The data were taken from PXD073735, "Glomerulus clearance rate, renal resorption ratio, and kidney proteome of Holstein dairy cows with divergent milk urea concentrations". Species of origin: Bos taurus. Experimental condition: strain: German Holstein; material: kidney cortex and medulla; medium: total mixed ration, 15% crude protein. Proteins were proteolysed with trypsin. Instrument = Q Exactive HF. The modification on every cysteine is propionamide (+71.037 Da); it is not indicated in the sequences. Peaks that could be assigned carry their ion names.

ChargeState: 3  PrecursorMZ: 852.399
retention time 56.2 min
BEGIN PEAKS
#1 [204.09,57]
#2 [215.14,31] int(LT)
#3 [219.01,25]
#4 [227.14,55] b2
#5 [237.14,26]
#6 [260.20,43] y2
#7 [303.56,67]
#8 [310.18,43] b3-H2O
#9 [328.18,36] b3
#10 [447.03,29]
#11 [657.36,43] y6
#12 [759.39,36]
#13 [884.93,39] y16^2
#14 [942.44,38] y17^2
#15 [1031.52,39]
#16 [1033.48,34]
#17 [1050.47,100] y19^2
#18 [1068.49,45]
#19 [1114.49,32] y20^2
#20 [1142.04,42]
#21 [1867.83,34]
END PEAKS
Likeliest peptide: [Acetyl]-ALTQSEDAM[Oxidation]TGDTDKYLGPQDLK - 90%
Molecular formula: C107H171N27O43S; Monoisotopic mass: 2554.1745 Da; Intensity explained: 51%; Backbone bonds with an ion: 7 of 22; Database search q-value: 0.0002; Order not shown by the fragments: A1-L2, S5-E6, A8-L17, G18-D21, L22-K23